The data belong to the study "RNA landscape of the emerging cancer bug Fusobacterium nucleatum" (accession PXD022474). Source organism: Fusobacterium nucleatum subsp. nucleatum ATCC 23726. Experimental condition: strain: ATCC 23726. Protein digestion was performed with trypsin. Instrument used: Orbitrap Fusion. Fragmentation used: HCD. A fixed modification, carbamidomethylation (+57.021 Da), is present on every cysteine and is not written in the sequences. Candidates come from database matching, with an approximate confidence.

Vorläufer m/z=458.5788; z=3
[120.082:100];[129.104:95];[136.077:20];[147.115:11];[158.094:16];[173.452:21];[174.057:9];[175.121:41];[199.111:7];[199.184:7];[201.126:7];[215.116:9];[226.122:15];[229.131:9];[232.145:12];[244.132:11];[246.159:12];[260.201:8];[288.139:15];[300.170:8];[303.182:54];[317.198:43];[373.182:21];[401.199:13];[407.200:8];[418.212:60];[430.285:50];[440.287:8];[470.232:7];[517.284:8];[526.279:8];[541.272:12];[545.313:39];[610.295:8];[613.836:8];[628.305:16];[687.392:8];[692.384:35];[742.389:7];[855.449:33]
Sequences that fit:
#1 FKDKYFDIAAR (prob. 0.99)
Modified residues: none; Error: +0.5 ppm; Bonds covered: 8 of 10; Observed mass: 1372.715 Da; Order taken from the database: K2-K4
Peak assignments: 175.121 [y1], 246.159 [y2], 317.198 [y3], 430.285 [y4], 545.313 [y5], 692.384 [y6], 855.449 [y7], 613.836 [y10^2+], 158.094 [y1-NH3], 229.131 [y2-NH3], 300.170 [y3-NH3], 541.272 [y9-NH3^2+], 244.132 [int KD], 407.200 [int DKY], 120.082 [immonium F], 136.077 [immonium Y]